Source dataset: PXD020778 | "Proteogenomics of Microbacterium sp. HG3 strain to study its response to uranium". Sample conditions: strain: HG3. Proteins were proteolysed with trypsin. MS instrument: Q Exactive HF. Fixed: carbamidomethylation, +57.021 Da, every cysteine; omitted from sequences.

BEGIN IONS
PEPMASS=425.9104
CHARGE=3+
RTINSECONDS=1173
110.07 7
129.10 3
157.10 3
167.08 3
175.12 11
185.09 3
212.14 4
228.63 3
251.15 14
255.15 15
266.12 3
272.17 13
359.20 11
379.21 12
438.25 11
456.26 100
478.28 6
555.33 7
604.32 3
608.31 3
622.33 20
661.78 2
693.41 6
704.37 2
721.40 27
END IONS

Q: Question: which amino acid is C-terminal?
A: R, that is, arginine.

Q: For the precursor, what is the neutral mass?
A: From (m/z − 1.00728) × 3 we get 1274.709 Da.

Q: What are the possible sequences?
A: LHQVSGVVPSPR (0.99)

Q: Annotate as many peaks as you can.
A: y4 at 456.26; b7 at 721.40; b6 at 622.33; y2-17 at 255.15; b2 at 251.15; y2 at 272.17; b3 at 379.21; y1 at 175.12; y4-18 at 438.25; y3 at 359.20; imm(H) at 110.07; y5 at 555.33; y7-18 at 693.41; b4 at 478.28; HQ internal at 266.12; GV-28 internal at 129.10; y4^2 at 228.63; GV internal at 157.10; PS internal at 185.09; b6-18 at 604.32; PS-18 internal at 167.08; b7-17 at 704.37